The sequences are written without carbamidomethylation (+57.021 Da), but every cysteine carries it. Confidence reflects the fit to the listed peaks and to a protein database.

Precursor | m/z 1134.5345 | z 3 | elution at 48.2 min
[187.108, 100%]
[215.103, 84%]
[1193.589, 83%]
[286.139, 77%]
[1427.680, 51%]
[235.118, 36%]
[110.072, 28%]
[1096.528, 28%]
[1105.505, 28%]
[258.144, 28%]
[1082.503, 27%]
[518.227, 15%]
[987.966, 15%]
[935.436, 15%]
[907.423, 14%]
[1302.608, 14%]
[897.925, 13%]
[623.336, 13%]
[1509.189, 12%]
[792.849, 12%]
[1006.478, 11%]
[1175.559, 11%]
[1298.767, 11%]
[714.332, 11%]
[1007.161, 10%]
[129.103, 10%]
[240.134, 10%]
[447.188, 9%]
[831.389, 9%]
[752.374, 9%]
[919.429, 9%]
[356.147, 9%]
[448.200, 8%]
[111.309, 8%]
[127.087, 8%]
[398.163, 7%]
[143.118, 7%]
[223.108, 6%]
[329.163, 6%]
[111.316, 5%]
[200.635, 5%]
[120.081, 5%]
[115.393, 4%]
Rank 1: DVAVSYYHFYHMAKVYPHPGTWESFLEK (strong, 90%)
Mods: none
Molecular formula: C163H221N37O42S
Monoisotopic mass: 3400.6016 Da
Error: -5.8 ppm
Explained intensity: 79%
Source protein: Sulfotransferase 1A2 (SULT1A2, P50226)
Position in protein: 134-161
Protein's organism: Homo sapiens
Measured neutral mass: 3400.582 Da
Order not fixed by the main ion series: D1-V2, S5-Y7, Y10-A13, K14-Y16, P17-H18, G20-W22, S24-K28
Peak assignments:
  187.108 a2
  215.103 b2
  1193.589 y10
  286.139 b3
  1427.680 y12
  235.118 PH internal
  110.072 imm. H
  1096.528 y9
  258.144 a3
  1082.503 b9
  987.966 b16++
  935.436 b8
  907.423 a8
  1302.608 y21++
  897.925 b15-NH3++
  623.336 y5
  1509.189 y24++
  792.849 b13++
  1175.559 y10-H2O
  129.103 y1-H2O
  752.374 y6
  448.200 YHF internal
  120.081 imm. F

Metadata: Derived from Homo sapiens. Enzyme: trypsin. These are HCD spectra.